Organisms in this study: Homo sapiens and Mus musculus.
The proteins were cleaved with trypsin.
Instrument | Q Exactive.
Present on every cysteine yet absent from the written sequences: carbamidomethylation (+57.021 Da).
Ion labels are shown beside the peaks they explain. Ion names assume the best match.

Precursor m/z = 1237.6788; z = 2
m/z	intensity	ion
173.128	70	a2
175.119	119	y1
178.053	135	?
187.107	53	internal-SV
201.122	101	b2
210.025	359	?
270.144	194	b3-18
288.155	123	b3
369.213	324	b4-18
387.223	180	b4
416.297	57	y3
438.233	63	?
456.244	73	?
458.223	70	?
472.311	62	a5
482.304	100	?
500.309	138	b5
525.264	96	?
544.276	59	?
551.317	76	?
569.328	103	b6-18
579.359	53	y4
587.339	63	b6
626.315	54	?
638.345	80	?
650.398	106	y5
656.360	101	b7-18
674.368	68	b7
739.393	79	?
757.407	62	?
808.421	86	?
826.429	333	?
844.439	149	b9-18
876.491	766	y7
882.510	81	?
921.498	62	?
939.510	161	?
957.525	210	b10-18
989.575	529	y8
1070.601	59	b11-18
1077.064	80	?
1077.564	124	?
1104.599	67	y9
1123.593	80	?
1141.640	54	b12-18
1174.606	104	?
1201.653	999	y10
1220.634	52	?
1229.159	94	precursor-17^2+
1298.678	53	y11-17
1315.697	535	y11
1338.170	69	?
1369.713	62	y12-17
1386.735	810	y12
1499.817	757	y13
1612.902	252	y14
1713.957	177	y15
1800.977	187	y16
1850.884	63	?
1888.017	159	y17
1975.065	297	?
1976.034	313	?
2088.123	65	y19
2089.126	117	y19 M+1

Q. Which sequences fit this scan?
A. SLSVLSSSTIIANPDIPEAYKLR [99%]

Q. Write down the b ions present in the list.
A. b2, b3, b4, b5, b6 and b7.